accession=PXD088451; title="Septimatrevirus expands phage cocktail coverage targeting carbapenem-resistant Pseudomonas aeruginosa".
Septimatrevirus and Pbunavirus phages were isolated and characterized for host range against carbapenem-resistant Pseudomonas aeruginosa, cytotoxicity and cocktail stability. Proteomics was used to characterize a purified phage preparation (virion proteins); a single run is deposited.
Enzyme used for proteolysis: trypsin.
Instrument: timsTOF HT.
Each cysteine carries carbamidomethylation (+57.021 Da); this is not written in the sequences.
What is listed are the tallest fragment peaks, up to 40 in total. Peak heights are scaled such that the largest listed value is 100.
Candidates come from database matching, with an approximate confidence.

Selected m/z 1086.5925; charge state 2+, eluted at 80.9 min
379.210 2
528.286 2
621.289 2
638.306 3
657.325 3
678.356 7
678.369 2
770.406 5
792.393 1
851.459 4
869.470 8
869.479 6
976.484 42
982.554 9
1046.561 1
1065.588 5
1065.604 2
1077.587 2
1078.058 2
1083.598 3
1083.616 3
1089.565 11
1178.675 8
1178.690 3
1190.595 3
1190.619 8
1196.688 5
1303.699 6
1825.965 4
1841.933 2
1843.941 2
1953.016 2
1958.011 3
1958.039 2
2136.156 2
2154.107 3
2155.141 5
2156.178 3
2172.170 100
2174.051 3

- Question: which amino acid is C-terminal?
  Arginine, written R.

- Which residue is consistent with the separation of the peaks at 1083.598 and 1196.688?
  A residue mass of 113.084, that of leucine or isoleucine (L/I), matches the observed gap of 113.090.

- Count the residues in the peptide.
  Number of residues: 20.

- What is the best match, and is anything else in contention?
  #1 LTQGQELVLTLPSNPTTGFR: firm

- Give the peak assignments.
  379.21 y3; 528.29 b5; 657.33 b6; 678.36 y6; 770.41 b7; 792.39 y7; 851.46 b8-H2O; 869.47 b8; 976.48 y9; 982.55 b9; 1065.59 b10-H2O; 1077.59 parent-H2O++; 1078.06 parent-NH3++; 1083.60 b10; 1089.57 y10; 1178.68 b11-H2O; 1190.62 y11; 1196.69 b11; 1303.70 y12; 1958.04 y18; 2172.17 parent

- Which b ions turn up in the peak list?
  b5, b6, b7, b8, b9, b10 and b11.

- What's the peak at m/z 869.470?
  The annotation at m/z 869.470 is b8, which stands for the first 8 residues (LTQGQELV), charge 1+.

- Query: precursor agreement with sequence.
  Theoretical m/z 1086.5866; mass error +5.4 ppm.